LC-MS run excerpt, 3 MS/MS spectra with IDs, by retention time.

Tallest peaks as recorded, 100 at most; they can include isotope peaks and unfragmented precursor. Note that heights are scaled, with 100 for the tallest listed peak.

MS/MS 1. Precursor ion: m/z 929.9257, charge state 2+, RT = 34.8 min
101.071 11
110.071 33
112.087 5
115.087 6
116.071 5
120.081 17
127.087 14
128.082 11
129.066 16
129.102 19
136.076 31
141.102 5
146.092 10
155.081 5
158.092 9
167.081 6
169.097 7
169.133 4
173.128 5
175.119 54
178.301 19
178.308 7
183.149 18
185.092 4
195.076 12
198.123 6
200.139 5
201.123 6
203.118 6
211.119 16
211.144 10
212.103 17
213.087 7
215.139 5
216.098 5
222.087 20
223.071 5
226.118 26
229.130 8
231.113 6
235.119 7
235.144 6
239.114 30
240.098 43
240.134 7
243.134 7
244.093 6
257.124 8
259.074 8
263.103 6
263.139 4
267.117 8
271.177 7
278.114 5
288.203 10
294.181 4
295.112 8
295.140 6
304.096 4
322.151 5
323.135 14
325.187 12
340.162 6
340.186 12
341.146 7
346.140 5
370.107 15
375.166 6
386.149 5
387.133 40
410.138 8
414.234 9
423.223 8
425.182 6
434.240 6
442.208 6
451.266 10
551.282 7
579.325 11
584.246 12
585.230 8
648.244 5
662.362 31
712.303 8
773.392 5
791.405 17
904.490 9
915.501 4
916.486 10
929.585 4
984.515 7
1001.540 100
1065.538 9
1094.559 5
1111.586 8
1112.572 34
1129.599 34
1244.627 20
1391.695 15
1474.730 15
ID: QQM[Oxidation]FDQPIEM[Oxidation]QYLR (90%)
Molecular formula: C80H123N21O26S2
Calculated mass: 1857.8390 Da
Error: -1.1 ppm
Protein match: Hemocytin (O3P69_017069, A0AAW0TU39)
Protein's organism: Scylla paramamosain
Precursor neutral mass: 1857.837 Da
Interpreted peaks: a1 (101.071) | imm(R-NH3) (112.087) | imm(F) (120.081) | imm(Y) (136.076) | y1-NH3 (158.092) | y1 (175.119) | a2 (229.130) | b2-H2O (239.114) | b2-NH3 (240.098) | b2 (257.124) | y2-NH3 (271.177) | y2 (288.203) | b3-CH4SO (340.162) | internal-PIE (340.186) | internal-DQP (341.146) | b3-H2O (386.149) | b3-NH3 (387.133) | internal-M[Oxidation]FD (410.138) | y3-NH3 (434.240) | y3 (451.266) | y4 (579.325) | b5-H2O (648.244) | y5-CH4SO (662.362) | y6-CH4SO (791.405) | y7-CH4SO (904.490) | y8-CH4SO (1001.540) | y8 (1065.538) | y9-CH4SO (1129.599) | y10-CH4SO (1244.627) | y11-CH4SO (1391.695)

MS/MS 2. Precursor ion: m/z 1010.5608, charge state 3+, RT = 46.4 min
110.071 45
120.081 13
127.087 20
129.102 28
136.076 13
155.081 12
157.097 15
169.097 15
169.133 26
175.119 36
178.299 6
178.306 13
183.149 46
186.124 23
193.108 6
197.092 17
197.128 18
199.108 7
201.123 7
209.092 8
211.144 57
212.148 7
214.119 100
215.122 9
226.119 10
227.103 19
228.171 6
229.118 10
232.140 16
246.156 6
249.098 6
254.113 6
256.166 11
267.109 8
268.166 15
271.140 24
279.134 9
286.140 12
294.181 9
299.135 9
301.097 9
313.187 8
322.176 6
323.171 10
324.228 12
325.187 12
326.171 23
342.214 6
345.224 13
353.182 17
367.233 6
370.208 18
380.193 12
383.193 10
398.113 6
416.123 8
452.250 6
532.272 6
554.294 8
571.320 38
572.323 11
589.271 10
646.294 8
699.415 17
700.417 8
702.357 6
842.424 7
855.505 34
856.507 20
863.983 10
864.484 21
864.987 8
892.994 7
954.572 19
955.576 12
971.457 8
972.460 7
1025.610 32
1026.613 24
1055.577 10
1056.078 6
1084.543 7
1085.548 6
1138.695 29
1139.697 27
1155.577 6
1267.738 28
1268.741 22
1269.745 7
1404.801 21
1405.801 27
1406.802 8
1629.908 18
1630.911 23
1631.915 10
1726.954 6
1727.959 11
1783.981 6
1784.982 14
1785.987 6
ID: VNVGVEPLLPVEGPPQHEIAVGVKPEVAR (99%)
Molecular formula: C137H225N37O40
Calculated mass: 3028.6710 Da
Error: -3.4 ppm
Protein match: Uncharacterized protein (O3P69_001534, A0AAW0UY49)
Protein's organism: Scylla paramamosain
Precursor neutral mass: 3028.661 Da
Interpreted peaks: imm(H) (110.071) | y1 (175.119) | a2 (186.124) | b2-NH3 (197.092) | b2 (214.119) | b2 13C (215.122) | y2 (246.156) | internal-VGV (256.166) | internal-NVG (271.140) | internal-GVE (286.140) | b3 (313.187) | internal-PPQ (323.171) | internal-PLL (324.228) | internal-VEP (326.171) | a4 (342.214) | y3 (345.224) | b4-NH3 (353.182) | b4 (370.208) | internal-HEI (380.193) | internal-GVEP (383.193) | b5-NH3 (452.250) | y5-NH3 (554.294) | y5 (571.320) | y5 13C (572.323) | internal-PPQHE (589.271) | y6 (699.415) | y6 13C (700.417) | internal-PPQHEI (702.357) | y8 (855.505) | y8 13C (856.507) | y16²⁺ (863.983) | y9 (954.572) | y9 13C (955.576) | y10 (1025.610) | y10 13C (1026.613) | y11 (1138.695) | y11 13C (1139.697) | y12 (1267.738) | y12 13C (1268.741) | y12 13C2 (1269.745) | y13 (1404.801) | y13 13C (1405.801) | y13 13C2 (1406.802) | y15 (1629.908) | y15 13C (1630.911) | y15 13C2 (1631.915) | y16 (1726.954) | y16 13C (1727.959) | y17 (1783.981)

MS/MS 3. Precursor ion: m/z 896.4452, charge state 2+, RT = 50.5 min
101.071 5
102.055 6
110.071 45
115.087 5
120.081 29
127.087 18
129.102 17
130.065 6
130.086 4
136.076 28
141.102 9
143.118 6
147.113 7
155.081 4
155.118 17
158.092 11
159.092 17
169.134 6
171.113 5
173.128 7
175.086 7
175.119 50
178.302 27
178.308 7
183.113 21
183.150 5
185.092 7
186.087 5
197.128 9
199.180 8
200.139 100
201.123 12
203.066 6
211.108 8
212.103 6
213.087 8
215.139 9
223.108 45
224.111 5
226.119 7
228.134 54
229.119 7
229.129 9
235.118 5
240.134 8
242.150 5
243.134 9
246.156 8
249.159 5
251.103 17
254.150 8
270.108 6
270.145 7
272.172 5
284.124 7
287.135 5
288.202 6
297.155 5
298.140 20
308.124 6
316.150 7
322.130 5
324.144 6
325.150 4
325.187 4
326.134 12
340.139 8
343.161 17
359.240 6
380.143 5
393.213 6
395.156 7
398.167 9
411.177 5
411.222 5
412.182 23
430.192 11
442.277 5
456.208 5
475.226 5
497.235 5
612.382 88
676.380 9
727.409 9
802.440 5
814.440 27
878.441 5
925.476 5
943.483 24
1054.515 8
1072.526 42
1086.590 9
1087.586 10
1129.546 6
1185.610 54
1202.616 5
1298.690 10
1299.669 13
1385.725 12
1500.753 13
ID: NIDSIIEESDGIM[Oxidation]IAR (99%)
Molecular formula: C74H126N20O29S
Calculated mass: 1790.8720 Da
Error: +2.1 ppm
Protein match: Pyruvate kinase (O3P69_019659, A0AAW0SXD5)
Protein's organism: Scylla paramamosain
Precursor neutral mass: 1790.876 Da
Interpreted peaks: imm(E) (102.055) | y1-NH3 (158.092) | y1 (175.119) | a2 (200.139) | b2-NH3 (211.108) | b2 (228.134) | y2-NH3 (229.129) | y2 (246.156) | internal-IDS-H2O (298.140) | internal-IDS (316.150) | b3-NH3 (326.134) | b3 (343.161) | y3 (359.240) | b4-H2O (412.182) | b4 (430.192) | y4-CH4SO (442.277) | y6-CH4SO (612.382) | y6 (676.380) | y7-CH4SO (727.409) | y8-CH4SO (814.440) | y8 (878.441) | y9-CH4SO (943.483) | y10-CH4SO (1072.526) | y11-CH4SO (1185.610) | y12-CH4SO (1298.690) | y13-CH4SO (1385.725) | y14-CH4SO (1500.753)

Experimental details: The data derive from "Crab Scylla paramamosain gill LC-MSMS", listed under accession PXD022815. The sample was prepared from Scylla paramamosain. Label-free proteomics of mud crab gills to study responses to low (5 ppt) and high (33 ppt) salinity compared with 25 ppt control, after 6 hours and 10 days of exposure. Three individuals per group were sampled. Digestion was done with trypsin. MS/MS on Orbitrap Fusion Lumos, fragmentation by HCD.